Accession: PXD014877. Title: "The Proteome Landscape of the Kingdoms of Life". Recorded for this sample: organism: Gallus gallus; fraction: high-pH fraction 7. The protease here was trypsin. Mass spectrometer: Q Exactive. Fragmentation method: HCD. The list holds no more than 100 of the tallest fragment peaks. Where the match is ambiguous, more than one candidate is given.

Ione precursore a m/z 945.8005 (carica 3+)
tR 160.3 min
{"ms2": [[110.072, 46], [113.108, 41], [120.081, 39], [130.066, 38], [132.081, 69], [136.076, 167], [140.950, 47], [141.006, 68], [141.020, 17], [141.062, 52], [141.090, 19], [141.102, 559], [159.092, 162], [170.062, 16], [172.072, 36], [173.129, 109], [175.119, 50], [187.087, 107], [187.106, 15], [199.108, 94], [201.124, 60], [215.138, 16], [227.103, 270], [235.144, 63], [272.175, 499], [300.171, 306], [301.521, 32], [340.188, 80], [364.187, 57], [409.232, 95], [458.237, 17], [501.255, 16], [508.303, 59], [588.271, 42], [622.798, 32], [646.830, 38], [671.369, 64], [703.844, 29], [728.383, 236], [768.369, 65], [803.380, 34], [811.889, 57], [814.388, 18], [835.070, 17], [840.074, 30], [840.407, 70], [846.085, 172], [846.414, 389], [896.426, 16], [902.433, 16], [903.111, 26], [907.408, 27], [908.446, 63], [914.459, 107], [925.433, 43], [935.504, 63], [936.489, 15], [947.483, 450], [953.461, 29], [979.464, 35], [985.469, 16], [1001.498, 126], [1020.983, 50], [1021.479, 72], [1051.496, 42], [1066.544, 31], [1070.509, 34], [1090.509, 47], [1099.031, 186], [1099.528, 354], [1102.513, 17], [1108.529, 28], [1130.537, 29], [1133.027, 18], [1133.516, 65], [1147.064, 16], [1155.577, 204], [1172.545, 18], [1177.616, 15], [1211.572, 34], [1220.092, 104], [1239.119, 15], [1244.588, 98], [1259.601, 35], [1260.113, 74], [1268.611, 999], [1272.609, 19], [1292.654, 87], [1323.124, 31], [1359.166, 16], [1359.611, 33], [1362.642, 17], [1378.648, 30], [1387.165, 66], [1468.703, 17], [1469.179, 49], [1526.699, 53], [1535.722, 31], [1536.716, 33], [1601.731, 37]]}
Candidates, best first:
#1 IWPEIGVARPDELDNESWGYVHPR, probability 0.99
PTMs: none; Error: +0.7 ppm; Intensity explained: 62%; Bonds covered: 20 of 23; Source protein: RETREG1-3/ARL6IP-like N-terminal reticulon-homology domain-containing protein (FAM134C, A0A3Q2UKZ0); Protein positions: 88-111; Protein's organism: Gallus gallus; Measured neutral mass: 2834.380 Da; Residues the ladder does not order: I1-W2, P10-D11, E12-L13
Interpreted peaks: 175.119 (y1), 272.175 (y2), 409.232 (y3), 508.303 (y4), 671.369 (y5), 728.383 (y6), 914.459 (y7), 1001.498 (y8), 501.255 (y8^2), 1130.537 (y9), 1244.588 (y10), 622.798 (y10^2), 1359.611 (y11), 1601.731 (y13), 907.408 (y15^2), 985.469 (y16^2), 1020.983 (y17^2), 1070.509 (y18^2), 1099.031 (y19^2), 1155.577 (y20^2), 1220.092 (y21^2), 1268.611 (y22^2), 846.085 (y22^3), 300.171 (b2), 1090.509 (y19-17^2), 1147.064 (y20-17^2), 1211.572 (y21-17^2), 1259.601 (y22-18^2), 1260.113 (y22-17^2), 199.108 (internal-PE-28), 227.103 (internal-PE), 340.188 (internal-PEI), 110.072 (imm H), 136.076 (imm Y), 159.092 (imm W), 846.414 (y22^3 M+1), 1021.479 (y17^2 M+1), 1099.528 (y19^2 M+1)